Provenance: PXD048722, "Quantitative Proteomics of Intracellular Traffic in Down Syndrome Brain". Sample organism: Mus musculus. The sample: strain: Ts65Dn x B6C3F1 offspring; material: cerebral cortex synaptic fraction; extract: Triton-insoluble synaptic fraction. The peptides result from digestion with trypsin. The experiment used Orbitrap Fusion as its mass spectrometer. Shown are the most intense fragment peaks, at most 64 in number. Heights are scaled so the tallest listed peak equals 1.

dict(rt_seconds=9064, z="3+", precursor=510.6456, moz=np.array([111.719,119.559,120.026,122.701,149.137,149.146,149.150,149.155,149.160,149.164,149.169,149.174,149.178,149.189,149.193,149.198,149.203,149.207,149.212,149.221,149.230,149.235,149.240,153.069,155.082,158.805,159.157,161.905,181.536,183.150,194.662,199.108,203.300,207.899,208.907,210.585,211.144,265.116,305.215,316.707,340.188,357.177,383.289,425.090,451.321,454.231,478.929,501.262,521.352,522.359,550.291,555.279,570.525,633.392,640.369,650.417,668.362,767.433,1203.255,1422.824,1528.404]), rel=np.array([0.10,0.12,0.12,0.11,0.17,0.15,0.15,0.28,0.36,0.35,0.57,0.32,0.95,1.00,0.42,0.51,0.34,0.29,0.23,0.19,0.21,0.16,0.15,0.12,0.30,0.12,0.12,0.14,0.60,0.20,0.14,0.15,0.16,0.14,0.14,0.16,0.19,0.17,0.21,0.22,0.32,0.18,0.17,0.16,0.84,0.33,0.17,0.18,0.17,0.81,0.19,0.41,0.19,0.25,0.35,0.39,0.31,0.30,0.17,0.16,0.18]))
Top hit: TPLENLVLQAK[TMTpro]
Confidence: 0.99
Calculated mass: 1528.9149 Da
Error: +0.0 ppm
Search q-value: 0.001
Source protein: ATP-dependent RNA helicase DHX30 (Dhx30, Q99PU8)
Taxon: Mus musculus
Order taken from the database: T1-P2, L3-N5
Peaks accounted for: b2 199.11; whole tag 305.22; int(PLE) 340.19; int(LEN) 357.18; y1 451.32; int(PLEN) 454.23; y2 522.36; b5 555.28; y3-NH3 633.39; a6 640.37; y3 650.42; b6 668.36; b7 767.43